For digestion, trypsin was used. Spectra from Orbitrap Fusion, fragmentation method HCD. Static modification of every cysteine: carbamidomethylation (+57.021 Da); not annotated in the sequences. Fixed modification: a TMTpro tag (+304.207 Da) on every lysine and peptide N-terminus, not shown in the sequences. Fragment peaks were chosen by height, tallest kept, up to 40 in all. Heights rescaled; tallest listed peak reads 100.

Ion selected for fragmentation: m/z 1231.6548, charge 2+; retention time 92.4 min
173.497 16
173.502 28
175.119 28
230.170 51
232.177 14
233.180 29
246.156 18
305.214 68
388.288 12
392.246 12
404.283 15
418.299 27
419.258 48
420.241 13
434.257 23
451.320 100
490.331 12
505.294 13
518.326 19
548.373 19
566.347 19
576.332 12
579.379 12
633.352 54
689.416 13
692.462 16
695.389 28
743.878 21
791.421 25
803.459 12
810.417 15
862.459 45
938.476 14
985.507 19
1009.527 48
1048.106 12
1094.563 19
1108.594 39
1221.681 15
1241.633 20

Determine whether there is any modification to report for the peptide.
No reportable modification.

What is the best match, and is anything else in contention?
NVDGTAFVIFGVQDEDK
Conf.: 0.99

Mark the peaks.
- tag ion, 305.214
- b1, 419.258
- y1, 451.320
- a2, 490.331
- b2, 518.326
- y2, 566.347
- b3, 633.352
- y3, 695.389
- b5, 791.421
- y4, 810.417
- b6, 862.459
- y5, 938.476
- b7, 1009.527
- y7, 1094.563
- b8, 1108.594
- b9, 1221.681
- y8, 1241.633

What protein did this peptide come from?
Complement C3 (C3, P01026), residues 264 to 280.

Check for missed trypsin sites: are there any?
No missed cleavages.